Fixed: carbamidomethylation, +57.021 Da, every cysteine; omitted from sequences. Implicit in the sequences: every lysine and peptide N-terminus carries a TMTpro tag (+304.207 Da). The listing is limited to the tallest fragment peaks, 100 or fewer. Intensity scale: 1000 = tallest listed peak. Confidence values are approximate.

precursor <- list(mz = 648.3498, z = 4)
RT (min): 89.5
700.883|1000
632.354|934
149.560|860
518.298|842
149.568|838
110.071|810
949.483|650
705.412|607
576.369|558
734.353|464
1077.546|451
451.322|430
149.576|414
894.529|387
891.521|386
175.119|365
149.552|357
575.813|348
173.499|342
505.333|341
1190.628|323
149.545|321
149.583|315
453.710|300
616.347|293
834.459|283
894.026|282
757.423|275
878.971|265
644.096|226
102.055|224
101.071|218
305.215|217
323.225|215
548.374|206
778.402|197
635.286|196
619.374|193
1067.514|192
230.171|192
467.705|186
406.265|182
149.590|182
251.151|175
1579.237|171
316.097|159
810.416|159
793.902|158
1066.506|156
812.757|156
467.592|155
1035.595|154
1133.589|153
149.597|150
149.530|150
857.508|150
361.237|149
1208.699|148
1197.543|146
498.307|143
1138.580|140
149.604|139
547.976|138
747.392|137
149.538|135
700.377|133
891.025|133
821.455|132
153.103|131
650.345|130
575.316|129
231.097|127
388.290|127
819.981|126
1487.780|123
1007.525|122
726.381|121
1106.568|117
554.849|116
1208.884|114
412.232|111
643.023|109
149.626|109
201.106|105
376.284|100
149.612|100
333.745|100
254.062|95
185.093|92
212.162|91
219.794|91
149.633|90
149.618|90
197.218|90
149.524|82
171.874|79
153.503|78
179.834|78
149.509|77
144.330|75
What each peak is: 175.119 -> y1 +R | 361.237 -> y3++ +NK | 1035.595 -> y6 +GQE | 518.298 -> y6++ | 575.813 -> y7++ +D | 632.354 -> y8++ +L | 700.883 -> y9++ +H | 467.592 -> y9+++ | 757.423 -> y10++ +L | 821.455 -> y11++ +Q | 547.976 -> y11+++ | 878.971 -> y12++ +D | 406.265 -> b1 +T | 505.333 -> b2 +V | 576.369 -> b3 +A | 705.412 -> b4 +E | 834.459 -> b5 +E | 949.483 -> b6 +D | 1077.546 -> b7 +Q | 1190.628 -> b8 +L | 778.402 -> b11++ +HLD | 1133.589 -> y7-NH3 | 548.374 -> a3 | 644.096 -> p-NH3++++ | 251.151 -> internal LH | 101.071 -> Imm-Q | 102.055 -> Imm-E | 110.071 -> Imm-H | 305.215 -> whole tag
Possible identities:
#1 TVAEEDQLHLDGQENKR (firm, 99%)
PTMs: only the fixed ones; Molecular formula: C97[13C]14H182N28[15N]4O38; Error: +2.2 ppm; Backbone bonds with an ion: 13 of 16; Neutral mass: 2589.370 Da

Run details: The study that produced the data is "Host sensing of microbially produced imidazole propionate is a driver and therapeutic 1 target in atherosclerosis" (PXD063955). The biological material was derived from Mus musculus. Protein cleavage by trypsin. For these measurements the instrument was Orbitrap Fusion and fragmentation was done by HCD.